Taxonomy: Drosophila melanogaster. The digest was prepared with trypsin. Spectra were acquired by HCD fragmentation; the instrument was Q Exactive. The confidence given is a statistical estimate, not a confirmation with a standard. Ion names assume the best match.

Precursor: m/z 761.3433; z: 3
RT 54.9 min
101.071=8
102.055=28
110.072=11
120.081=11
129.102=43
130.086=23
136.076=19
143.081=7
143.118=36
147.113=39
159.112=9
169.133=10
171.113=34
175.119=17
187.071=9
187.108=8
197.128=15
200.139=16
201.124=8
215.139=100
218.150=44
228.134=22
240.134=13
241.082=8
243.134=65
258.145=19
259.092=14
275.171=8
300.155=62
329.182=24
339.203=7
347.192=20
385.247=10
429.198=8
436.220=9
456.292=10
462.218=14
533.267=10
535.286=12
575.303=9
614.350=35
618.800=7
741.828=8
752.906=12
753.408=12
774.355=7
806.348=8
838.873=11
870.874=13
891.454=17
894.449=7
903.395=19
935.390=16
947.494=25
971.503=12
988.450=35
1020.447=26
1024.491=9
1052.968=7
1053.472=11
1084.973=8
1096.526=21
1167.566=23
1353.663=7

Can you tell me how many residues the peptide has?
19 residues in total.

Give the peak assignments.
Imm-Q at 101.071 | Imm-E at 102.055 | y1-H2O at 129.102 | y1-NH3 at 130.086 | internal GL-CO at 143.118 | y1 at 147.113 | internal GL at 171.113 | internal EG at 187.071 | y2-H2O at 200.139 | y2-NH3 at 201.124 | a2 at 215.139 | y2 at 218.150 | internal EE-H2O at 241.082 | b2 at 243.134 | internal EE at 259.092 | b3 at 300.155 | y3-H2O at 329.182 | y3 at 347.192 | internal EGLE at 429.198 | y4 at 462.218 | y5 at 575.303 | y10(2+) at 618.800 | y12(2+) at 741.828 | y13-CH4SO(2+) at 774.355 | y13(2+) at 806.348 | y14-CH4SO(2+) at 838.873 | y14(2+) at 870.874 | y15-CH4SO(2+) at 903.395 | y15(2+) at 935.390 | y17-CH4SO(2+) at 988.450 | y17(2+) at 1020.447 | y18-CH4SO(2+) at 1052.968 | y18-CH4SO(2+) 13C at 1053.472 | y18(2+) at 1084.973

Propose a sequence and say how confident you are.
IEGLEEEMDTM[+15.9949]RQELDEAK (good, 90%) or IEGLEEEM[+15.9949]DTMRQELDEAK (speculative, 10%)
Too few site-determining ions to place the modification firmly.

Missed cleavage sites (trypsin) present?
The count is 1, after R12.